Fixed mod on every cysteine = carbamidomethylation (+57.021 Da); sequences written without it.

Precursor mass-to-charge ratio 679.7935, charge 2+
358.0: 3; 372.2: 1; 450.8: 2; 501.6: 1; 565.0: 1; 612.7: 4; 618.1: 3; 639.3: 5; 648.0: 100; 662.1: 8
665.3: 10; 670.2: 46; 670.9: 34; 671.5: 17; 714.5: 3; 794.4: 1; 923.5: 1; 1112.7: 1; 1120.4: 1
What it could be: unidentified
Observed mass: 1357.572 Da

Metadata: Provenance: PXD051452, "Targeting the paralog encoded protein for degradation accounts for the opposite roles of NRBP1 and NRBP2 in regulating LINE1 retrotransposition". This sample is of Homo sapiens origin. CHAPS lysis, anti-NRBP1/2 or IgG immunoprecipitation on Protein G Dynabeads, 4–12% Bis-Tris gel, in-gel trypsin digestion; nanoLC C18 on LTQ Orbitrap XL (TOP5) or Orbitrap Elite (TOP25), data-dependent acquisition. Sample details: strain: MCF-7; material: cells; extract: immunoprecipitate, in-gel trypsin digest. The digest was prepared with trypsin. Low-resolution MS/MS; allow 0.5 m/z on fragment masses.